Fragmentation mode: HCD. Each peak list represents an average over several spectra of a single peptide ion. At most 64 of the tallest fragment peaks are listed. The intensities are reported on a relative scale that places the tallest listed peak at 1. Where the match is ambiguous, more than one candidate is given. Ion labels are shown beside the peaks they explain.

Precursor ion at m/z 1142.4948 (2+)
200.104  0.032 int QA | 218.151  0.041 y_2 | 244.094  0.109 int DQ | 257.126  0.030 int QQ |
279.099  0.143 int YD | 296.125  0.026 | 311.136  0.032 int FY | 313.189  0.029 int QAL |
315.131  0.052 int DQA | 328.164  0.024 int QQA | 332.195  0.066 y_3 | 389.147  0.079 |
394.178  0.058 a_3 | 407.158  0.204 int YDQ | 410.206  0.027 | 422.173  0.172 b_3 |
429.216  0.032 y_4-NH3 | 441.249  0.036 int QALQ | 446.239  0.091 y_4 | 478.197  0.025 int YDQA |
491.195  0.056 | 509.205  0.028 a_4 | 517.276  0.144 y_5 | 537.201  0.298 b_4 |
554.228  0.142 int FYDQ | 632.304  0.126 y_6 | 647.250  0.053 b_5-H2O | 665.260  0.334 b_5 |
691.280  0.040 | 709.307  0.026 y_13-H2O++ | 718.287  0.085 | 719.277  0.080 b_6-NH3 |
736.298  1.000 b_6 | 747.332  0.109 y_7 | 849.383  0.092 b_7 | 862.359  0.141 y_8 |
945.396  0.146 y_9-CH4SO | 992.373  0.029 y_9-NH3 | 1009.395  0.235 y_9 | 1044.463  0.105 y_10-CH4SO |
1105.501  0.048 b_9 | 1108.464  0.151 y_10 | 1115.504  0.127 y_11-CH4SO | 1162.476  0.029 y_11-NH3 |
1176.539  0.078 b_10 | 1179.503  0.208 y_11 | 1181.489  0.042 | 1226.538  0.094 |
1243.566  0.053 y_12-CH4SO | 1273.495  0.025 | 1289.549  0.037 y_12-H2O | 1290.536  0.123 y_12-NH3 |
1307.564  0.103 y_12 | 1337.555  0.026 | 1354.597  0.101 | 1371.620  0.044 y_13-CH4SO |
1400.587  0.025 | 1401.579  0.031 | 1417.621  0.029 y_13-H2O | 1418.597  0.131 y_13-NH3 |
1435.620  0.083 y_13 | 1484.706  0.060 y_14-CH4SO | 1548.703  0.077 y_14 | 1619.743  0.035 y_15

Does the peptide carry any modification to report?
Yes, as follows: cyclisation to pyroglutamate on Q1 and oxidation on M12.

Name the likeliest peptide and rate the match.
Q[Gln->pyro-Glu]FYDQALQQAVM[Oxidation]DDDANNAK (0.99)

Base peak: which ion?
The peak at m/z 736.298 belongs to b_6, i.e. the first 6 residues (QFYDQA), charge 1+.

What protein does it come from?
CD81 antigen (Cd81, P35762), residues 125 to 144.

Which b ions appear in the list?
b3, b4, b5, b6, b7, b9 and b10.